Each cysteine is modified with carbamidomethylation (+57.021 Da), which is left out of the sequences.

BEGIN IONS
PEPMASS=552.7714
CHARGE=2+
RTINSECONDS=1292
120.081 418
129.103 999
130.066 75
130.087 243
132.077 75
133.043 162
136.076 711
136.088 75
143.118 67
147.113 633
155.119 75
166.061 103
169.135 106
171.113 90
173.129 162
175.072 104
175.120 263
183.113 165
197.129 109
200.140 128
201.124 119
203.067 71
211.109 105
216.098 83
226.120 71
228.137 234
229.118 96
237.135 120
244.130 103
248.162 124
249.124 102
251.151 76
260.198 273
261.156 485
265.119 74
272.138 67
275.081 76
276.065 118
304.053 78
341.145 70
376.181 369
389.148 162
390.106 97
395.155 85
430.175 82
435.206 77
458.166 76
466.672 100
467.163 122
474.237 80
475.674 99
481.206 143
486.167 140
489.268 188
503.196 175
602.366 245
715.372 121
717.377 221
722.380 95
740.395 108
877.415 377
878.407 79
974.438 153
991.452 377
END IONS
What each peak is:
y1 +K	147.113
y2 +N	261.156
y3 +D	376.181
y4 +I	489.268
y6 +DL	717.377
y7 +C	877.415
y8 +N	991.452
b2 +IN	228.137
b4 +CD	503.196
y1-18	129.103
y1-17	130.087
y2-17	244.130
y8-17	974.438
b2-17	211.109
b4-17	486.167
a2	200.140
internal CDL	389.148
internal NCD	390.106
imm(C(cam))	133.043
Interpretation: INCDLIDNK
How sure: almost certain
Molecular formula: C45H77N13O17S
Error: +0.1 ppm
Intensity explained: 48%
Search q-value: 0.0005
Stretches of unproven order: none

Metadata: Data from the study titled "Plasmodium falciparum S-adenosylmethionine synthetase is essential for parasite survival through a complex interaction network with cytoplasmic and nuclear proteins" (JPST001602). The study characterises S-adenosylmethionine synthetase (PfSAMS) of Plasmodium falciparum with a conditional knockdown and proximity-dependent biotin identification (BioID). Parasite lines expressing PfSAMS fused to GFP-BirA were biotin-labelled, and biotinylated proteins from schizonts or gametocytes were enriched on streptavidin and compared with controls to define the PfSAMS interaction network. Recorded for this sample: organism: Plasmodium falciparum; strain: NF54; extract: streptavidin pull-down of biotinylated proteins; method: nanoLC-MS/MS Orbitrap Exploris 480 DDA positive mode. Proteolysis: trypsin. Tandem mass spectra were obtained by HCD.